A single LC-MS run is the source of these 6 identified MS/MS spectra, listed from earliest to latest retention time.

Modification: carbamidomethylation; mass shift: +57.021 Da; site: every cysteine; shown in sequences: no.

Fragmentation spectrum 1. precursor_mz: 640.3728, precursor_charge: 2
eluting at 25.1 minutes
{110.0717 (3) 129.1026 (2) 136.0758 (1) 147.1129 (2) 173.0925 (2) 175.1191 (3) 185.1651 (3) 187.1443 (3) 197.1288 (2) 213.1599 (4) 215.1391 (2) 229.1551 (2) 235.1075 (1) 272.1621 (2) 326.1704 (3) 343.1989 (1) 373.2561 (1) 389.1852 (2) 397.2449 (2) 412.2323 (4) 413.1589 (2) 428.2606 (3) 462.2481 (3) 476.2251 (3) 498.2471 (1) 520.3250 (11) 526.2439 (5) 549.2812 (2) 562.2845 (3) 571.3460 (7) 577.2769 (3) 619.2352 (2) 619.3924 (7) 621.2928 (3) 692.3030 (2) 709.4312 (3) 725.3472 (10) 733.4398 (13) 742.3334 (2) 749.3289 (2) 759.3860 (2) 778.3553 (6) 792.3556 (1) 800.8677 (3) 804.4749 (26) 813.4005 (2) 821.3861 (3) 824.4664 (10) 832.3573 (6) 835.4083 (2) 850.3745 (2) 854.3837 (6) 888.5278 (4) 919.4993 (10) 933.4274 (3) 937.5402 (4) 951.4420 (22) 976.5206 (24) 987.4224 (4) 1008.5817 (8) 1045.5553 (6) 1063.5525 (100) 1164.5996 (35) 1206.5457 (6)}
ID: TAVAIDAIIHQK (0.90)
Annotated peaks: 110.0717 is imm. H, 129.1026 is y(1)-H2O, 147.1129 is y(1), 173.0925 is b(2), 272.1621 is b(3), 343.1989 is b(4), 412.2323 is y(3), 709.4312 is y(6), 824.4664 is y(7), 937.5402 is y(8), 1008.5817 is y(9)

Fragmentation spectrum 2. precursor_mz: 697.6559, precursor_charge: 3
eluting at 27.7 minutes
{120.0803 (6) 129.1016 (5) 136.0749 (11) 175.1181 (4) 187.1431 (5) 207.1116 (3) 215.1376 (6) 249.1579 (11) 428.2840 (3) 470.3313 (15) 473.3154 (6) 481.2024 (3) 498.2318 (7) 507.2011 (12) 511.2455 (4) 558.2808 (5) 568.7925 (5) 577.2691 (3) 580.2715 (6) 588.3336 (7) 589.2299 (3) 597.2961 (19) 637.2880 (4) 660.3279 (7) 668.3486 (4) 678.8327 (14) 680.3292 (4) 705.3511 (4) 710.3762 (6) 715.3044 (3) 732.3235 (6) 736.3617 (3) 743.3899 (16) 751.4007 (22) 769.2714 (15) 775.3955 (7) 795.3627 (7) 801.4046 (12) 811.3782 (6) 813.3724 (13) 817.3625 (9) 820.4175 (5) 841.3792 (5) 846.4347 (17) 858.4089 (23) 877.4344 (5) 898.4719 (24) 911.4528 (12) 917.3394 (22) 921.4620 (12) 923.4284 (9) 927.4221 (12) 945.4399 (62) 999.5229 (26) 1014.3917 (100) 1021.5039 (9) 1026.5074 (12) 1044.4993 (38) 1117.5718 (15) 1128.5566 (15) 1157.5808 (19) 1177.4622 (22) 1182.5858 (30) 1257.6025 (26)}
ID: YIGNQEEEETFYDAVKR (0.90)
Annotated peaks: 120.0803 is imm. F, 136.0749 is imm. Y, 175.1181 is y(1), 249.1579 is a(2), 473.3154 is y(4), 588.3336 is y(5), 751.4007 is y(6), 813.3724 is y(13)-H2O++, 898.4719 is y(7), 999.5229 is y(8), 1128.5566 is y(9), 1257.6025 is y(10)

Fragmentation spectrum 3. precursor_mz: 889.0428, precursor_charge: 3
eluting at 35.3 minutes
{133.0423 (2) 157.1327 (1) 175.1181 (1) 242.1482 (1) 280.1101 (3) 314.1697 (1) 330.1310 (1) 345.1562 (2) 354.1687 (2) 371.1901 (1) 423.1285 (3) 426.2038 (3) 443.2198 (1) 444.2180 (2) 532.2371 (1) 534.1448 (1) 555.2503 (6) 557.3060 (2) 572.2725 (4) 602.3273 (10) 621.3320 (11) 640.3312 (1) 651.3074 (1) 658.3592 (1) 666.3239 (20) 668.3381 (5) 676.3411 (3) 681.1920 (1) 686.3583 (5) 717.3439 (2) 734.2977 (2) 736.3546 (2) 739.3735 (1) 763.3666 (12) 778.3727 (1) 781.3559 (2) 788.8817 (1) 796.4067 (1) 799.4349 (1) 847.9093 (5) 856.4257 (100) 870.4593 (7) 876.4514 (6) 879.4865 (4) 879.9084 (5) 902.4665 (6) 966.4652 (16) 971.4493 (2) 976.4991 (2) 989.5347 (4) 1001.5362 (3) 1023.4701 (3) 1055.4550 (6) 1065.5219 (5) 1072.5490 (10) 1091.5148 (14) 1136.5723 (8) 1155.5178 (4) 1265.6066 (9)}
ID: ALCFDCEEDM[Oxidation]IEAVGKDPM[Oxidation]QFK (0.90)
Annotated peaks: 133.0423 is imm. C(cam), 157.1327 is a(2), 314.1697 is int. IEA, 345.1562 is b(3), 423.1285 is int. CFD, 534.1448 is int. DCEE, 602.3273 is y(5)-CH4SO, 666.3239 is y(5), 763.3666 is y(13)++, 781.3559 is y(6), 902.4665 is y(8)-CH4SO, 966.4652 is y(8), 1001.5362 is y(9)-CH4SO, 1065.5219 is y(9), 1136.5723 is y(10), 1265.6066 is y(11)

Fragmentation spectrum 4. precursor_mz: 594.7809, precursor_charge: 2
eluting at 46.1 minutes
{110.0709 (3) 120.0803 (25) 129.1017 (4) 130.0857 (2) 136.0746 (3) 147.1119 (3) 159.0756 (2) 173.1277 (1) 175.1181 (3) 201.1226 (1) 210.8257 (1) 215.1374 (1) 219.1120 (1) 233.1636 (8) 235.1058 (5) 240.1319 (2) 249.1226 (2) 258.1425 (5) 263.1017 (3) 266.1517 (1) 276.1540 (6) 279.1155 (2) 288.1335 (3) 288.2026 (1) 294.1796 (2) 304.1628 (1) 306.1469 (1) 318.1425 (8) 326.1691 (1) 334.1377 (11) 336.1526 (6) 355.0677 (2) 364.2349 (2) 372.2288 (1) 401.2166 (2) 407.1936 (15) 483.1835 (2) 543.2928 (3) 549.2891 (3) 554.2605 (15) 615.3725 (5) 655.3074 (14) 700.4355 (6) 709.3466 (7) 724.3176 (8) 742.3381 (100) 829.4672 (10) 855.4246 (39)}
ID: ADFLSTFMEK (0.99)
Annotated peaks: 120.0803 is imm. F, 129.1017 is y(1)-H2O, 130.0857 is y(1)-NH3, 147.1119 is y(1), 159.0756 is a(2), 173.1277 is int. LS-CO, 201.1226 is int. LS, 235.1058 is int. DF-CO, 249.1226 is int. TF, 258.1425 is y(2)-H2O, 263.1017 is int. DF, 276.1540 is y(2), 279.1155 is int. FM, 318.1425 is int. STF-H2O, 334.1377 is b(3), 336.1526 is int. STF, 407.1936 is y(3), 554.2605 is y(4), 655.3074 is y(5), 742.3381 is y(6), 855.4246 is y(7)

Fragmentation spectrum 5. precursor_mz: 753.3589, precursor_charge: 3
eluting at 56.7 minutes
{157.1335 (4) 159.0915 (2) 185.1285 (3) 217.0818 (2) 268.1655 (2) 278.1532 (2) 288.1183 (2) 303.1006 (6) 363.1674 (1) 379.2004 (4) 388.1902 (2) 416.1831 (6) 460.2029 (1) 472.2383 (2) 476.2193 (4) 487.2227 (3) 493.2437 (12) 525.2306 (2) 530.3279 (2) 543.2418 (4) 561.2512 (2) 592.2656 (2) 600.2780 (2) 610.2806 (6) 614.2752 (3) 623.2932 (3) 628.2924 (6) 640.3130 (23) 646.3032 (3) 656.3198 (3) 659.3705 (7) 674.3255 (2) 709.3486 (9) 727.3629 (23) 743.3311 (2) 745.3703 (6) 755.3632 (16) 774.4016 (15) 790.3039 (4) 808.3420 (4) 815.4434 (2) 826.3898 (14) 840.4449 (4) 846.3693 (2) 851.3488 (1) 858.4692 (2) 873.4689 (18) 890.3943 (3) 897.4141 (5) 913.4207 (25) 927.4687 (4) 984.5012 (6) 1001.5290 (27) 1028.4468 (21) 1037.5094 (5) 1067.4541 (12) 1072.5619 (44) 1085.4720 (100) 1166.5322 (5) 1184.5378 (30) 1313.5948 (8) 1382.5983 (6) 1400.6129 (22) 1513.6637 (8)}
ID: ALTADSSVISEVGDSWFNTMK (0.99)
Annotated peaks: 157.1335 is a(2), 159.0915 is imm. W, 185.1285 is b(2), 217.0818 is int. SE, 268.1655 is b(3)-H2O, 278.1532 is y(2), 288.1183 is int. TAD, 363.1674 is int. FNT, 379.2004 is y(3), 472.2383 is b(5), 476.2193 is y(4)-NH3, 493.2437 is y(4), 543.2418 is y(9)++, 628.2924 is b(7)-H2O, 640.3130 is y(5), 646.3032 is b(7), 727.3629 is b(8)-H2O, 745.3703 is b(8), 826.3898 is y(6), 840.4449 is b(9)-H2O, 913.4207 is y(7), 927.4687 is b(10)-H2O, 1028.4468 is y(8), 1067.4541 is y(9)-H2O, 1085.4720 is y(9), 1166.5322 is y(10)-H2O, 1184.5378 is y(10), 1313.5948 is y(11), 1382.5983 is y(12)-H2O, 1400.6129 is y(12)

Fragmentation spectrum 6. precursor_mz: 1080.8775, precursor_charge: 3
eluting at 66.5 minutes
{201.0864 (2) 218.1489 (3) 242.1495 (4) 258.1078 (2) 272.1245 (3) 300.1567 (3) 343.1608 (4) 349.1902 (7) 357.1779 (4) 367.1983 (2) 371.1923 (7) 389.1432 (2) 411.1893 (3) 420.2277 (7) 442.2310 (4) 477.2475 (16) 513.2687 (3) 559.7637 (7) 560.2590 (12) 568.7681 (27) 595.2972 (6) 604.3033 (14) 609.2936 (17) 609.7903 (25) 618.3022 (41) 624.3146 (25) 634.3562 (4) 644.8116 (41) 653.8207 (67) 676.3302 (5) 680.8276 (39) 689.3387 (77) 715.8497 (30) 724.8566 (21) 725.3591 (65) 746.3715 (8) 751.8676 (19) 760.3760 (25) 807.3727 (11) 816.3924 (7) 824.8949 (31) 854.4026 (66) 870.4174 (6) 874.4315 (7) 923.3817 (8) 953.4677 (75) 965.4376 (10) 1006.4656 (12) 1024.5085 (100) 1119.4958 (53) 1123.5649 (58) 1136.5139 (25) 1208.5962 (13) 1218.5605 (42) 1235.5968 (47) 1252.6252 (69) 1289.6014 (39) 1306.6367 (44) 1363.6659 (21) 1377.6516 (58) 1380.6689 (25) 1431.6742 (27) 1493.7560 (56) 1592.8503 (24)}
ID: QLAAIHESDGNVAAAAEVLQEVAVETFGAMAK (0.99)
Annotated peaks: 201.0864 is int. AE, 218.1489 is y(2), 242.1495 is b(2), 258.1078 is int. QE, 272.1245 is int. AAE, 300.1567 is int. AEV, 343.1608 is int. AAAE, 349.1902 is y(3), 357.1779 is int. QEV, 367.1983 is b(4)-NH3, 371.1923 is int. LQE, 420.2277 is y(4), 477.2475 is y(5), 559.7637 is b(11)-H2O++, 560.2590 is b(11)-NH3++, 568.7681 is b(11)++, 609.2936 is b(12)-H2O++, 609.7903 is b(12)-NH3++, 618.3022 is b(12)++, 624.3146 is y(6), 634.3562 is b(6), 644.8116 is b(13)-H2O++, 653.8207 is b(13)++, 680.8276 is b(14)-NH3++, 689.3387 is b(14)++, 715.8497 is b(15)-H2O++, 724.8566 is b(15)++, 725.3591 is y(7), 746.3715 is b(7)-NH3, 751.8676 is b(16)-NH3++, 760.3760 is b(16)++, 816.3924 is b(17)-NH3++, 824.8949 is b(17)++, 854.4026 is y(8), 874.4315 is b(18)++, 953.4677 is y(9), 1024.5085 is y(10), 1119.4958 is b(11)-NH3, 1123.5649 is y(11), 1136.5139 is b(11), 1218.5605 is b(12)-NH3, 1235.5968 is b(12), 1252.6252 is y(12), 1289.6014 is b(13)-NH3, 1306.6367 is b(13), 1363.6659 is y(13)-NH3, 1377.6516 is b(14), 1380.6689 is y(13), 1431.6742 is b(15)-NH3, 1493.7560 is y(14), 1592.8503 is y(15)

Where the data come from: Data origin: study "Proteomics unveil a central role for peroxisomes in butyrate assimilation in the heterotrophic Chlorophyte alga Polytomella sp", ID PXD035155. organism=Polytomella sp. SAG 198.80. Experimental condition: strain: SAG 198.80; material: cells; medium: HAP medium with acetate (1 gC/L); time: exponential growth phase. The sample was digested using trypsin. The mass spectrometer used for acquisition was Q Exactive HF.